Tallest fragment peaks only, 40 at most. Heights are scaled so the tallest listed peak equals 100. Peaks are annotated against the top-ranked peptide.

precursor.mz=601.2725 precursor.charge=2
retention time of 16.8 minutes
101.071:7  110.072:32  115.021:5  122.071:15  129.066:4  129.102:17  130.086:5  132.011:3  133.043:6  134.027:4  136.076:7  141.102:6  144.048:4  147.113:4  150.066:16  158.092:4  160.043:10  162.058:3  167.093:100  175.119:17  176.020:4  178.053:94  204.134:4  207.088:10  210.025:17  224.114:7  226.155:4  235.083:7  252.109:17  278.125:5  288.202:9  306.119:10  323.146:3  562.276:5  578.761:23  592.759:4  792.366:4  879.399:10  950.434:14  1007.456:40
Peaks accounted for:
175.119	y1 +R
288.202	y2 +L
562.276	y4 +C[+57.0215]N
792.366	y6 +TE
879.399	y7 +S
950.434	y8 +A
1007.456	y9 +G
252.109	b2 +H[+57.0215]G
323.146	b3 +A
158.092	y1-NH3
167.093	a1
224.114	a2
592.759	p-NH3++
101.071	internal GA-CO
129.066	internal GA
110.072	Imm-H
133.043	Imm-C(cam)
Match: H[+57.0215]GASTEC[+57.0215]NLR
Est. probability: 55%
Lower-ranked matches: [+57.0215]-HGASTEC[+57.0215]NLR, 35%
These differ only in where the modification sits.

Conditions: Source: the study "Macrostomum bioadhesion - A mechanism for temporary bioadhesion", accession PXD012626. The sample comes from Macrostomum lignano. Sample details: strain: DV1; material: adhesive footprints. Cleavage enzyme: trypsin. Acquisition: HCD on Q Exactive.